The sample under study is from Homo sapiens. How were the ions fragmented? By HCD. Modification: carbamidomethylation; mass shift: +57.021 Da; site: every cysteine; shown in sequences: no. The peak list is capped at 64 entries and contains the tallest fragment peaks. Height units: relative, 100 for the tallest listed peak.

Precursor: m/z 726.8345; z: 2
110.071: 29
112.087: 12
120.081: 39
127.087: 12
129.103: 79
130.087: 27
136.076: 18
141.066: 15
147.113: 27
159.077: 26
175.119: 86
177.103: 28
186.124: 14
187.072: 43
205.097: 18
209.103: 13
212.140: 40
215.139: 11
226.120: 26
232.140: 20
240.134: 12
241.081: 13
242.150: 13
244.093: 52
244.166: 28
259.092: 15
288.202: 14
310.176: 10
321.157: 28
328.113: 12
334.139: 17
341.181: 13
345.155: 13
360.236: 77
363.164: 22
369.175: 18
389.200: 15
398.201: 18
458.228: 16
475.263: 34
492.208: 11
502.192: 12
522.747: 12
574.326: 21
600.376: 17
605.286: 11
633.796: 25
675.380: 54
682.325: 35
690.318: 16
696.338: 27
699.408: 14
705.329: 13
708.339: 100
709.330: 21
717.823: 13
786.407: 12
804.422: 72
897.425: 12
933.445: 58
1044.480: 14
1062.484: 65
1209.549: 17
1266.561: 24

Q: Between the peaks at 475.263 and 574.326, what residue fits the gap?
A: A difference of 99.063 is observed; it matches valine (V), residue mass 99.068.

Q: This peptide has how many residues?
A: It has 13 residues.

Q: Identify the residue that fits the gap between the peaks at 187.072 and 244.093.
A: A residue mass of 57.021, that of glycine (G), matches the observed gap of 57.021.

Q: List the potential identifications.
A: GEGFEEETVDGRK [near certain]

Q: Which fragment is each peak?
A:
ion	m/z
immonium R-NH3	112.087
immonium F	120.081
y1-H2O+	129.103
y1-NH3+	130.087
y1+	147.113
a2+	159.077
b2+	187.072
b3+	244.093
internal EGF	334.139
y3+	360.236
y4-NH3+	458.228
y4+	475.263
b5-H2O+	502.192
y9-H2O++	522.747
y5+	574.326
y10++	605.286
y11++	633.796
y6+	675.380
precursor-H2O++	717.823
y7-H2O+	786.407
y7+	804.422
y9-H2O+	1044.480

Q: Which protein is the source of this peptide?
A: Cellular retinoic acid-binding protein 1 (CRABP1, P29762), residues 69 to 81.

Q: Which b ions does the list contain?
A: b2 and b3.

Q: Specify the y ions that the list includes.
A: y1, y3, y4, y5, y6, y7, y10 and y11.